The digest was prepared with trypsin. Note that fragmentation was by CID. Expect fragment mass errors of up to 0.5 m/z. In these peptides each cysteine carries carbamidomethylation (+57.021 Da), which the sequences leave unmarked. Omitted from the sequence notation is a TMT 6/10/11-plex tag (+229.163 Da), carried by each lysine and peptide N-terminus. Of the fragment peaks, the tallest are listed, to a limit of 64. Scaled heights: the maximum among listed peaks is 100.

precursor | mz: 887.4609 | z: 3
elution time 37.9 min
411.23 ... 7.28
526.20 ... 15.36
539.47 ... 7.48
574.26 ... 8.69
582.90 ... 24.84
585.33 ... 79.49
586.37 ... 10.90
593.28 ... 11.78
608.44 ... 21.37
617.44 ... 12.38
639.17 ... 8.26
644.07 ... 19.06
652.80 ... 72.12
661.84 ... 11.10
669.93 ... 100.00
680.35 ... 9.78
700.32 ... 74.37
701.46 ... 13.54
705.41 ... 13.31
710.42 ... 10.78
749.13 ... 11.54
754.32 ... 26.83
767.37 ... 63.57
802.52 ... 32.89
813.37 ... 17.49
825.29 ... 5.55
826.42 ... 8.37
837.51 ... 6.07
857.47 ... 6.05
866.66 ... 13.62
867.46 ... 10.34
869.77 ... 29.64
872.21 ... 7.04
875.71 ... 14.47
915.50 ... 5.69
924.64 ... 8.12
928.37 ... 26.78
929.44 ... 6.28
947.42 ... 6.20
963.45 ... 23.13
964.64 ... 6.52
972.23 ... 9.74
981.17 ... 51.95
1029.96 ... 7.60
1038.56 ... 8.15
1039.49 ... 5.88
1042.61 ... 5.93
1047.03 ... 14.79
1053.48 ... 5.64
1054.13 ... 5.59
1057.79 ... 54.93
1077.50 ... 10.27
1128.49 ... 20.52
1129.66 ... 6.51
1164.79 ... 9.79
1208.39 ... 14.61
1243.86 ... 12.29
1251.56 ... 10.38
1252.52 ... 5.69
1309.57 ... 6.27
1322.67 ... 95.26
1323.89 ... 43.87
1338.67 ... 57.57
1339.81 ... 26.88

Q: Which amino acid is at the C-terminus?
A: The residue is arginine (R).

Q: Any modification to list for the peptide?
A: Nope.

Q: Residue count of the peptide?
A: It contains 23 residues.

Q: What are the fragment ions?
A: b9++ at 582.90, y5 at 585.33, y5 13C at 586.37, b3 at 593.28, b11-H2O++ at 652.80, b11++ at 661.84, y12++ at 669.93, b4 at 680.35, y6 at 700.32, y6 13C at 701.46, y13++ at 705.41, b12++ at 710.42, y14++ at 749.13, b5 at 767.37, b14++ at 802.52, y7 at 813.37, b16-H2O++ at 915.50, b16++ at 924.64, y8 at 928.37, y8 13C at 929.44, y18++ at 947.42, b7 at 963.45, b7 13C at 964.64, b17++ at 981.17, b18++ at 1038.56, b8 at 1077.50, y10 at 1128.49, y10 13C at 1129.66, b21++ at 1208.39, b22++ at 1243.86, b10 at 1251.56, b10 13C at 1252.52, b11 at 1322.67, y12 at 1338.67, y12 13C at 1339.81

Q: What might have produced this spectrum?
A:
#1 SLYSSPVNSSAPLAEDIDPELAR - 0.99

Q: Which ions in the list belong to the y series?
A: y5, y6, y7, y8, y10, y12, y13, y14 and y18.

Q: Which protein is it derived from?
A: Hepatocyte growth factor-regulated tyrosine kinase substrate (HGS, O14964), residues 306 to 328.

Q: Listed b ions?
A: b3, b4, b5, b7, b8, b9, b10, b11, b12, b14, b16, b17, b18, b21 and b22.

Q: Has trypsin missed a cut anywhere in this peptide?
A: Zero missed sites.